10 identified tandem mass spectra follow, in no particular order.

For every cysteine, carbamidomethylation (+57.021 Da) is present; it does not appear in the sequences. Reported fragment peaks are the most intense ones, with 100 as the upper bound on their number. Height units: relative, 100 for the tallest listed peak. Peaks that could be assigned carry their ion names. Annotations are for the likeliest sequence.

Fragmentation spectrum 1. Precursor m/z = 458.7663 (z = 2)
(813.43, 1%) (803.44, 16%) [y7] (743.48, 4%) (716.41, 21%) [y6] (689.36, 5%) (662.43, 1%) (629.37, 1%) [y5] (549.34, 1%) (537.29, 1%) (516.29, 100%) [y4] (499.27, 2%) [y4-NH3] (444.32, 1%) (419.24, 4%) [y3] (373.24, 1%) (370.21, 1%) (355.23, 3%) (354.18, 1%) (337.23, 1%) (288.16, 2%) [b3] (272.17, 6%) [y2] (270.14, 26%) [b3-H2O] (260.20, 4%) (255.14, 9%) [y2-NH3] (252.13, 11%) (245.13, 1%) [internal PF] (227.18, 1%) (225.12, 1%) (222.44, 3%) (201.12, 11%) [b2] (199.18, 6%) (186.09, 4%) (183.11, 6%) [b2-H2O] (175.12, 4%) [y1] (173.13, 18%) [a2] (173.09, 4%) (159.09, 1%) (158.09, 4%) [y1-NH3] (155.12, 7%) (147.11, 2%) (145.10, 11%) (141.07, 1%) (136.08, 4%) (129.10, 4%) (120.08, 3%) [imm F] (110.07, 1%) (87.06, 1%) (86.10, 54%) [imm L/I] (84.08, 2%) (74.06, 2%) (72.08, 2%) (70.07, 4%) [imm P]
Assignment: LSSIPFPR
Assignment confidence: 99%
Runners-up: none
Precursor error: +0.3 ppm | Cleavages seen: 7 of 7 | Protein: Uncharacterized protein (SMACR_07313, A0A8S8ZIM2)

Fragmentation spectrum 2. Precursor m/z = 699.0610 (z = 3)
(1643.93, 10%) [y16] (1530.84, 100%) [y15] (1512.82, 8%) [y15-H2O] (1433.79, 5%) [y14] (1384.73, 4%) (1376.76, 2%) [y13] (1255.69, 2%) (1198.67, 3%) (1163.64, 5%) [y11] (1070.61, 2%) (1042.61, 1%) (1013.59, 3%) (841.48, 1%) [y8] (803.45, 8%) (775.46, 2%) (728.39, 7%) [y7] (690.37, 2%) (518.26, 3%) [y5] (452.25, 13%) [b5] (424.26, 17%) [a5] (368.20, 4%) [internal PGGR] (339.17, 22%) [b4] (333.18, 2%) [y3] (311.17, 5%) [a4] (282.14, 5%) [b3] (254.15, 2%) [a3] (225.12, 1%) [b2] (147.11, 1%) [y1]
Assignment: [Gln->pyro-Glu]-QLGGLLPGGRPPQLPLGQGEK
Assignment confidence: 99%
Runners-up: none
Precursor error: +1.2 ppm | Cleavages seen: 13 of 20 | Protein: Uncharacterized protein (SMACR_02037, A0A8S8ZXK6)

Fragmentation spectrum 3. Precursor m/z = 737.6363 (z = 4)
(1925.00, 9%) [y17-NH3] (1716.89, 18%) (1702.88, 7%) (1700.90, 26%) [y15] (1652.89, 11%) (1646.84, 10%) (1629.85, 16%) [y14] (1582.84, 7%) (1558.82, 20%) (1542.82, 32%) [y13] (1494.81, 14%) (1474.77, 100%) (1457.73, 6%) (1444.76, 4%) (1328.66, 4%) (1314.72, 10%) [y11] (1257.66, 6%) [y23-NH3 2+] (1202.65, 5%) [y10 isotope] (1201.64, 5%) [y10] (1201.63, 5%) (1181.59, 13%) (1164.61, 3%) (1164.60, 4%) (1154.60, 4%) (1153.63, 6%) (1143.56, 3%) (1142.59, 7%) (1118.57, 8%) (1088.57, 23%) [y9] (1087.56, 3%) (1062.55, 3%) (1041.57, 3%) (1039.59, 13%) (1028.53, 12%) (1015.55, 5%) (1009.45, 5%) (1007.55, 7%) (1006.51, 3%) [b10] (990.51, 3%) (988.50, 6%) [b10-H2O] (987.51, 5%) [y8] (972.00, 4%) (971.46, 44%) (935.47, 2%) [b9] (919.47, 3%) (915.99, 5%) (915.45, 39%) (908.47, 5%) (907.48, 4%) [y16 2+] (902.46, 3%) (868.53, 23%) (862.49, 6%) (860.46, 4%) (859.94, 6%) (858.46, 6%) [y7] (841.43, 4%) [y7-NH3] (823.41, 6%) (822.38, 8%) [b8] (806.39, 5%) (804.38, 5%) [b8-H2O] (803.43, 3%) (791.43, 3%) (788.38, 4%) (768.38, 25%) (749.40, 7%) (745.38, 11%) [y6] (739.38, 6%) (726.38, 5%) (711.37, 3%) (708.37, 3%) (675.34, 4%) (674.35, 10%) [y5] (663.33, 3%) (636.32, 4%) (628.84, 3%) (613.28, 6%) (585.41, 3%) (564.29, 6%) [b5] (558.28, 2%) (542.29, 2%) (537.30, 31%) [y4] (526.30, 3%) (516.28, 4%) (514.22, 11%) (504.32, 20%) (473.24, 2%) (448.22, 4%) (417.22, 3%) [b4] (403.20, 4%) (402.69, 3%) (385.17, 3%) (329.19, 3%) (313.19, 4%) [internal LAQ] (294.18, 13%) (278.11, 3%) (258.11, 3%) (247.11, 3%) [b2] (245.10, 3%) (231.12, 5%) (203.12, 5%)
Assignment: VM[Oxidation]LGFGNSLAQIASPMLLTELAHPQHR
Assignment confidence: 98%
Runners-up: none
Precursor error: -1.6 ppm | Cleavages seen: 18 of 26 | Protein: Major facilitator superfamily (MFS) profile domain-containing protein (SMACR_08038, A0A8S8ZRH2)

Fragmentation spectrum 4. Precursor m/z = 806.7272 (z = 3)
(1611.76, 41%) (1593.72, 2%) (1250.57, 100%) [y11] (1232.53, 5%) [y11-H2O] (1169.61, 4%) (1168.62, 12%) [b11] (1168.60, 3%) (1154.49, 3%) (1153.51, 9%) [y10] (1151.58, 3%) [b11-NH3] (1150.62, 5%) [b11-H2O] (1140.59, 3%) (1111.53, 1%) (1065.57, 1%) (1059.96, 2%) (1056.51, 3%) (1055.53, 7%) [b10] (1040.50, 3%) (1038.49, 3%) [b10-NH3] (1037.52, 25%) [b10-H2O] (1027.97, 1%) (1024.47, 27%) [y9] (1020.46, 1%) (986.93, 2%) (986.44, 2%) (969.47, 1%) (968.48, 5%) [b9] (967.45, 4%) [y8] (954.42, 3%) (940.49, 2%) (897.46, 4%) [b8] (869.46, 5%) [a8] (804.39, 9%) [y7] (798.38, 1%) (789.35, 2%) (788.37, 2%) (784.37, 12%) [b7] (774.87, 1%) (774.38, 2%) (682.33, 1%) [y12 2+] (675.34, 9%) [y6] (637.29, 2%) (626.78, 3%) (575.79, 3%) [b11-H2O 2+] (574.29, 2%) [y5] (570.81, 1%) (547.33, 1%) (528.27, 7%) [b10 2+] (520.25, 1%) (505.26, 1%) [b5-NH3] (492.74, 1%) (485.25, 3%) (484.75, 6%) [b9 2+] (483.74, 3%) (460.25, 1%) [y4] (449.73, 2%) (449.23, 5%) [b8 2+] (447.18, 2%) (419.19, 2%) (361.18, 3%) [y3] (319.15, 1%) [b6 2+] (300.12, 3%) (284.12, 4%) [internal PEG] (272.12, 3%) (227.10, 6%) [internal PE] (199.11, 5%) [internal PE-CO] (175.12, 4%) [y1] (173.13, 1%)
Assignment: KANAHDFIASLPEGYETNVGER
Assignment confidence: 99%
Runners-up: none
Precursor error: -0.6 ppm | Cleavages seen: 15 of 21 | Protein: Leptomycin B resistance protein pmd1 (SMACR_02009, A0A8S8ZYI5)

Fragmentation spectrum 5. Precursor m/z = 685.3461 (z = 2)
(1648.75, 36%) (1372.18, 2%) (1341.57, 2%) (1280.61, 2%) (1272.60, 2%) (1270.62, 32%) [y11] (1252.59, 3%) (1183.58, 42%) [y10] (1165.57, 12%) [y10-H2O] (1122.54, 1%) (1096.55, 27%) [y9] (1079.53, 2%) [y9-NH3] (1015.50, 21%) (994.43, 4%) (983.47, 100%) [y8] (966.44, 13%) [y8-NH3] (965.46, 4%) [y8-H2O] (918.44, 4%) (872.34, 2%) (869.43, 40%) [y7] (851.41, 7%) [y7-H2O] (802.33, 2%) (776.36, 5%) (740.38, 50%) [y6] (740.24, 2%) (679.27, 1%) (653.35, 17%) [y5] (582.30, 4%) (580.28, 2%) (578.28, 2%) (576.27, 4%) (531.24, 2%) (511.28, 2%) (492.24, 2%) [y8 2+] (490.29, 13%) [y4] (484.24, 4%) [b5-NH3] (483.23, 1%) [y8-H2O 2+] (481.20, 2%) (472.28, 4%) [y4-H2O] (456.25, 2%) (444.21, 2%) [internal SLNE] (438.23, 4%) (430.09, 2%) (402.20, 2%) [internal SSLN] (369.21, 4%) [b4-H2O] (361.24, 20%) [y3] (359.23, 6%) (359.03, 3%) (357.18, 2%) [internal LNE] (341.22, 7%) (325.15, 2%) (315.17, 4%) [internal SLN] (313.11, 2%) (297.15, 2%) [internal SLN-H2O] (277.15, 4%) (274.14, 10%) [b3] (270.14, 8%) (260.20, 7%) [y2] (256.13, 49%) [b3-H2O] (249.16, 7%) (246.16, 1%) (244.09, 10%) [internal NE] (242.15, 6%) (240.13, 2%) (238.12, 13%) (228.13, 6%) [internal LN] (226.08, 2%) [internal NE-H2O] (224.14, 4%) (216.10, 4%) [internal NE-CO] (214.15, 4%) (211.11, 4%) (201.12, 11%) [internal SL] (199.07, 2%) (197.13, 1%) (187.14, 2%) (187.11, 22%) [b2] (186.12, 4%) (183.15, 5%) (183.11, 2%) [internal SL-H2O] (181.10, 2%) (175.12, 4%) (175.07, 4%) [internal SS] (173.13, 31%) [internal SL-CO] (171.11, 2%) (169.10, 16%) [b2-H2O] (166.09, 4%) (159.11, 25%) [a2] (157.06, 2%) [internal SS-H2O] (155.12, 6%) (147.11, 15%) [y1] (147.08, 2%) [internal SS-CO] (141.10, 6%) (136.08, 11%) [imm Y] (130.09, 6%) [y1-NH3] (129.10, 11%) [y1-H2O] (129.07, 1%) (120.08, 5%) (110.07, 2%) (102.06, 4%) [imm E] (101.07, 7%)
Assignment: VSSLNESYETLK
Assignment confidence: 99%
Runners-up: none
Precursor error: +0.3 ppm | Cleavages seen: 11 of 11 | Protein: V-type proton ATPase subunit a (SMACR_08441, A0A8S8ZFZ8)

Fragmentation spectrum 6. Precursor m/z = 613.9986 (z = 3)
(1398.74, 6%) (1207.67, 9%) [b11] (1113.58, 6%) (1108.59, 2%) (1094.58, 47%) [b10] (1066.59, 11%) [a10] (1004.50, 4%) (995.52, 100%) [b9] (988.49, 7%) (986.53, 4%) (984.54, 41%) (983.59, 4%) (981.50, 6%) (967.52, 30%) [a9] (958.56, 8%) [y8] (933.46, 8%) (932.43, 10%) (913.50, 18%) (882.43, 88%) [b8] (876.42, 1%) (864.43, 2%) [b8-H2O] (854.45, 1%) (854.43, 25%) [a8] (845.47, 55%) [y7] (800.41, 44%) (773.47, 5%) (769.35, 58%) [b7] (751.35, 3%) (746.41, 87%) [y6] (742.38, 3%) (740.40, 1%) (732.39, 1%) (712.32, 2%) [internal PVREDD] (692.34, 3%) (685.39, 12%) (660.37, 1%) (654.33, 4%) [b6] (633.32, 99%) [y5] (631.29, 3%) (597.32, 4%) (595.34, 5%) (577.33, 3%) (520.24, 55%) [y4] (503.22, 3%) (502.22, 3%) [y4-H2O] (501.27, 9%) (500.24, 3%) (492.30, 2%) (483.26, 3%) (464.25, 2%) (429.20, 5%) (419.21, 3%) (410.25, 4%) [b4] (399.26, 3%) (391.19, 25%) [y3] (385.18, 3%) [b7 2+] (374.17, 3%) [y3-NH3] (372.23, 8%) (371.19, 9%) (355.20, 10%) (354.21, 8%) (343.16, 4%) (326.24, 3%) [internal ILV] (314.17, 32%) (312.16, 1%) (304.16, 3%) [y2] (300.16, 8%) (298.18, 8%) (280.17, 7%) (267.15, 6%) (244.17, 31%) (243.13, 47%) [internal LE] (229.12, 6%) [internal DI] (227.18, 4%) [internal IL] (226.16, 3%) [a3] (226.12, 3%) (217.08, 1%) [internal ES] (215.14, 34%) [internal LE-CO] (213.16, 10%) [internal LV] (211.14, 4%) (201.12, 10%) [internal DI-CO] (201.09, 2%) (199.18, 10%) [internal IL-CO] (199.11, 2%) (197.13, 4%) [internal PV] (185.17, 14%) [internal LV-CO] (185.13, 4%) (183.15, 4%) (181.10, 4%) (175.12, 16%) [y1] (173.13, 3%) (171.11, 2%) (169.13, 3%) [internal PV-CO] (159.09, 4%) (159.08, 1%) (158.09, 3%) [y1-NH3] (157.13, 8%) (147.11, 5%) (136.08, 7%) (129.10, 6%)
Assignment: GPVREDDILVLLESER
Assignment confidence: 99%
Runners-up: none
Precursor error: +0.1 ppm | Cleavages seen: 11 of 15 | Protein: 40S ribosomal protein S28 (SMACR_03312, A0A8S8ZXU8)

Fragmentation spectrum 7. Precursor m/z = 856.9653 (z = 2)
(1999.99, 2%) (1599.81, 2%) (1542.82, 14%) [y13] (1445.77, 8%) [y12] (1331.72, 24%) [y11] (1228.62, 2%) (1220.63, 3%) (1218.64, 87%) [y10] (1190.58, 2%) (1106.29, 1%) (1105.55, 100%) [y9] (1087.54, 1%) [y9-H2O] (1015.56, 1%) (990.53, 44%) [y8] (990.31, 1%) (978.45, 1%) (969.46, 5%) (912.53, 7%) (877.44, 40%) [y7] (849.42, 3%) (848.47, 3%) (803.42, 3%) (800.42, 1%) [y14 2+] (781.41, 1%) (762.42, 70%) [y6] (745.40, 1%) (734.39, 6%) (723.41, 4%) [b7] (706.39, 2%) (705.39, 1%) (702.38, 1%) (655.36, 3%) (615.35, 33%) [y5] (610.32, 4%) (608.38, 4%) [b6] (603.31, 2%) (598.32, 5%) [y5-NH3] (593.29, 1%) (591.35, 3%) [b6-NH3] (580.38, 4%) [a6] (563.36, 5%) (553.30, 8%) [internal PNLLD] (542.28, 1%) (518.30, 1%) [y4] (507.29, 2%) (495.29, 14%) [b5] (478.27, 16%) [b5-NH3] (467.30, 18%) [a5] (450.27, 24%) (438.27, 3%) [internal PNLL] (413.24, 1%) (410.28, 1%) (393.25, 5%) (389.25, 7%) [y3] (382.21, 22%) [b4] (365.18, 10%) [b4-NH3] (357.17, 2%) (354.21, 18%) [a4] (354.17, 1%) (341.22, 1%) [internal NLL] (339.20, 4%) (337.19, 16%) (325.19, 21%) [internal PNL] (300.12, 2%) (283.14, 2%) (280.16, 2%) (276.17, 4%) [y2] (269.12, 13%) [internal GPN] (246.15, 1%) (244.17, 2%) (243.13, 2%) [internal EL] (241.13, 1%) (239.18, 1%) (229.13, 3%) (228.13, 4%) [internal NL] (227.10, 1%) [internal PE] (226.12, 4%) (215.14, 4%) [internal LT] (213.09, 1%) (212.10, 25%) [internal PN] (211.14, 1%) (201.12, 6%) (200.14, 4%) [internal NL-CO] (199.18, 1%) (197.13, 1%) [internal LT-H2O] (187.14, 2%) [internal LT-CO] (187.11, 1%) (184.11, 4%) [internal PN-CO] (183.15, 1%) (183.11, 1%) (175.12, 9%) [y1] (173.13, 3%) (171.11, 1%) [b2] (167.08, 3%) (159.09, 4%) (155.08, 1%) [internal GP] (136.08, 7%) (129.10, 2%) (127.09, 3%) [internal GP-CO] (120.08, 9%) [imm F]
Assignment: IGPNLLDLDFPELTR
Assignment confidence: 99%
Runners-up: none
Precursor error: +0.9 ppm | Cleavages seen: 14 of 14 | Protein: Uncharacterized protein (SMACR_06658, A0A8S8ZRD2)

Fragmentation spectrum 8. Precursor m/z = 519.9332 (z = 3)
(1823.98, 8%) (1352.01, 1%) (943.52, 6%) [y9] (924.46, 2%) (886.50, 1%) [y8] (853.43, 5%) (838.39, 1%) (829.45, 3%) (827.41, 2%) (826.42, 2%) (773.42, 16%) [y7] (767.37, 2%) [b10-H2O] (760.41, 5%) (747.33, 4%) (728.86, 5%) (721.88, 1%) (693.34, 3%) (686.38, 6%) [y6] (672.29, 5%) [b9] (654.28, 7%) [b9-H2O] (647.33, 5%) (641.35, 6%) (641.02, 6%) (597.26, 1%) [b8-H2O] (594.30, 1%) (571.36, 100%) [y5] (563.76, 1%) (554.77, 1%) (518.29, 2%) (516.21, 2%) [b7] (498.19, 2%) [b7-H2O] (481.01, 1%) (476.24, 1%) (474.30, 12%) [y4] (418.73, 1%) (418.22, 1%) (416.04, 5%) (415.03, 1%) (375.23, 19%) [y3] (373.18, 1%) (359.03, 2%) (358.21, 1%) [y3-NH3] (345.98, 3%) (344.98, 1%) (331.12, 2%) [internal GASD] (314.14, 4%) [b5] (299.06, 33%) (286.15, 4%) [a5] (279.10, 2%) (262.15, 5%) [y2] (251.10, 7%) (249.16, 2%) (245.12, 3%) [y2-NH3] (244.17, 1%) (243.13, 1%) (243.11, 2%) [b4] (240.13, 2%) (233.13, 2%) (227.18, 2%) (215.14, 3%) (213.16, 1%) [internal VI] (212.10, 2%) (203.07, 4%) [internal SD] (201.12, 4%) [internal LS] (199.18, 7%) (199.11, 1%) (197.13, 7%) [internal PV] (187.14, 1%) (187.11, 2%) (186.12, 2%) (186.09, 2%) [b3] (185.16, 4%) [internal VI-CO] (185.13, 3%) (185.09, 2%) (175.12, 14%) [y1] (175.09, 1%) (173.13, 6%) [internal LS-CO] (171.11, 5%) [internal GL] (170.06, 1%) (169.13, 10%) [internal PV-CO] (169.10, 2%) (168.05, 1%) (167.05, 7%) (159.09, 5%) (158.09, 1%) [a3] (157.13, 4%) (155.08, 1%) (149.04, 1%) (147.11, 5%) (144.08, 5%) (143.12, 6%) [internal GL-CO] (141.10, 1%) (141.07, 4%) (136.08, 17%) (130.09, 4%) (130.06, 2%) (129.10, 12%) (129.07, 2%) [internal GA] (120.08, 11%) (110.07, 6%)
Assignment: GGAGASDVGLSDPVISR
Assignment confidence: 99%
Runners-up: none
Precursor error: -1.1 ppm | Cleavages seen: 13 of 16 | Protein: Major facilitator superfamily (MFS) profile domain-containing protein (SMACR_09292, A0A8S9A3P3)

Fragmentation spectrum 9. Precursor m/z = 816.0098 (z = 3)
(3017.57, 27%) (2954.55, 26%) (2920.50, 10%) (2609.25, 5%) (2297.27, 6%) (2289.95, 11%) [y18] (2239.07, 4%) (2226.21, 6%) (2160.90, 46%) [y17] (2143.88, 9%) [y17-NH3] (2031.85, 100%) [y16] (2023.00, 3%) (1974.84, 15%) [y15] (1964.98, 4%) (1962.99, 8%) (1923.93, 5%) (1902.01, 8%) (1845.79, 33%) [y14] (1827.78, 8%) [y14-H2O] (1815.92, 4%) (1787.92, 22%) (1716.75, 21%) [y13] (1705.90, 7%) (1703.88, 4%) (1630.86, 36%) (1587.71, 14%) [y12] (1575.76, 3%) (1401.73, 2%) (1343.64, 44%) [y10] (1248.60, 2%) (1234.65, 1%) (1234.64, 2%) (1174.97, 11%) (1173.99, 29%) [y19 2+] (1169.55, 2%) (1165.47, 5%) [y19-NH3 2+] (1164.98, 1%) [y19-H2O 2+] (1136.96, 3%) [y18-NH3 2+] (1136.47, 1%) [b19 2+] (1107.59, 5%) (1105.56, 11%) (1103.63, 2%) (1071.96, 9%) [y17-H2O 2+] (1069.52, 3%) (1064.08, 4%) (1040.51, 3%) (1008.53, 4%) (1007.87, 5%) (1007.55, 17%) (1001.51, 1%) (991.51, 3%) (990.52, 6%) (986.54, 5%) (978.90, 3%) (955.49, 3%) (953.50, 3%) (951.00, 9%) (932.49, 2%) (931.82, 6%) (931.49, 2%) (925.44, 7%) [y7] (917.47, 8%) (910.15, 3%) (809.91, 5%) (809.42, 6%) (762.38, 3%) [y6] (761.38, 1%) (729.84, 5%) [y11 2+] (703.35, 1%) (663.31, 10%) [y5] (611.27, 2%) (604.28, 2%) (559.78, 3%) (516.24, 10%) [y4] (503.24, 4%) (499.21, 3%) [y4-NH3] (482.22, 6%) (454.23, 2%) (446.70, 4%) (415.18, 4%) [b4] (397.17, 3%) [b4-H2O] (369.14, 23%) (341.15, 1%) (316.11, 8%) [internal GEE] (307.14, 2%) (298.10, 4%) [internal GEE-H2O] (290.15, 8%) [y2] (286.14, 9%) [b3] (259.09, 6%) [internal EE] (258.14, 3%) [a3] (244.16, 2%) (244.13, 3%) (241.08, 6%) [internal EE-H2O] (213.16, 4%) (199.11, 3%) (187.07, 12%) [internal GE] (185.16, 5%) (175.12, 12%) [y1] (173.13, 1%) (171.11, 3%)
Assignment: VGEEGEEEEDFRDYVFPEDR
Assignment confidence: 90%
Runners-up: none
Precursor error: -6.9 ppm | Cleavages seen: 16 of 19 | Protein: Uncharacterized protein (SMACR_02168, A0A8S8ZWH8)

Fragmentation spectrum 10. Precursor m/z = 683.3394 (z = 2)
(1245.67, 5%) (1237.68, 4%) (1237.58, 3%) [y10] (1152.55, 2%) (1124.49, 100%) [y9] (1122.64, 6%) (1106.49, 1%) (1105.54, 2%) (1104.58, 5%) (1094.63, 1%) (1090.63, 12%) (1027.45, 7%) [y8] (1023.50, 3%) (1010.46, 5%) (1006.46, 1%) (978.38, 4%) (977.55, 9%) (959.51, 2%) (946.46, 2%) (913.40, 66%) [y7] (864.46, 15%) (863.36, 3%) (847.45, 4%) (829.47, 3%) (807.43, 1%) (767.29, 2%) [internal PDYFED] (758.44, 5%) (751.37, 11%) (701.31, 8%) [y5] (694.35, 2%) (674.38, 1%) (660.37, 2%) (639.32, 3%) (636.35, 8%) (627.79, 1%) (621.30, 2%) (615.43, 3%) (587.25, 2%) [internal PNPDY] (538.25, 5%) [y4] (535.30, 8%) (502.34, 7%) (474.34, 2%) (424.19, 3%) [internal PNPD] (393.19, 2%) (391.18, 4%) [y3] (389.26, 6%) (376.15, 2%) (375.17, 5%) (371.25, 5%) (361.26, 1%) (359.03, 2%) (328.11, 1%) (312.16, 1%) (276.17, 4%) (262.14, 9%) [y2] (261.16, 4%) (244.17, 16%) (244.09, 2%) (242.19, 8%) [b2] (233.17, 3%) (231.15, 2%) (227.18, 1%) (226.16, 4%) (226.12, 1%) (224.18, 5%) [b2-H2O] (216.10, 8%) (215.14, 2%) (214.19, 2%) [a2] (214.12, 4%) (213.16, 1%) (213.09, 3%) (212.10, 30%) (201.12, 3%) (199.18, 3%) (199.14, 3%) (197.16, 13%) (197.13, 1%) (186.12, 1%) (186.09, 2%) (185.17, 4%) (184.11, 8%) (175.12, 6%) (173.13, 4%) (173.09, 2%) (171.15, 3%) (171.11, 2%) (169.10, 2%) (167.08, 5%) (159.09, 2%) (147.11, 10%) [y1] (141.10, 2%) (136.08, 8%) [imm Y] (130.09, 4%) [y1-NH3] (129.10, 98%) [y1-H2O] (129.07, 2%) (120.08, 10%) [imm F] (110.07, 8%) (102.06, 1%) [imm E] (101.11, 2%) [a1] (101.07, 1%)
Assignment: KIPNPDYFEDK
Assignment confidence: 99%
Runners-up: none
Precursor error: +2.2 ppm | Cleavages seen: 9 of 10 | Protein: Calcium-binding protein cnx1 (SMACR_04852, A0A8S8ZU24)

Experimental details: In terms of species, the sample is from Sordaria macrospora. Cleavage enzyme: trypsin. The measurements were made on Q Exactive HF. Where isotope peaks gave a fragment's charge, it was converted to its singly charged m/z.